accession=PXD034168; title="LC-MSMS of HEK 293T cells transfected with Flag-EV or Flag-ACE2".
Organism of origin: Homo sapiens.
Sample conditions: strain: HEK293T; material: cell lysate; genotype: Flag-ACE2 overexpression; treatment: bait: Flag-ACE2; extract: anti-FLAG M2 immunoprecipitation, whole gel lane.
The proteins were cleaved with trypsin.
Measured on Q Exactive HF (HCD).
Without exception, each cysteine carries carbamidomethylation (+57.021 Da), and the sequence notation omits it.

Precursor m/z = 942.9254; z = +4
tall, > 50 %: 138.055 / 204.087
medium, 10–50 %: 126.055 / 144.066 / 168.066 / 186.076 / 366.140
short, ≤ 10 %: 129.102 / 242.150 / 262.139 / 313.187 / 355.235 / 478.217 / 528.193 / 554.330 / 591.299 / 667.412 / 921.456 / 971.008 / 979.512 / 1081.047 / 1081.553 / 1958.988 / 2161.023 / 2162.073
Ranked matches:
- LQLQALQQNGSSVLSEDK, glycosylated (about 1810 Da of glycan, composition uncertain), taking the precursor as the M+1 isotope peak [90%]
Fragment matches:
y1-18: 129.102
HexNAc fragment: 138.055
HexNAc fragment: 144.066
HexNAc-2H2O: 168.066
HexNAc-H2O: 186.076
HexNAc: 204.087
b2: 242.150
y2: 262.139
int LQA: 313.187
b3: 355.235
HexHexNAc: 366.140
y4: 478.217
Hex2HexNAc: 528.193
b5: 554.330
y5: 591.299
b6: 667.412
y9: 921.456
Y0^2+: 979.512
Y1^2+: 1081.047
Y1^2+ isotope: 1081.553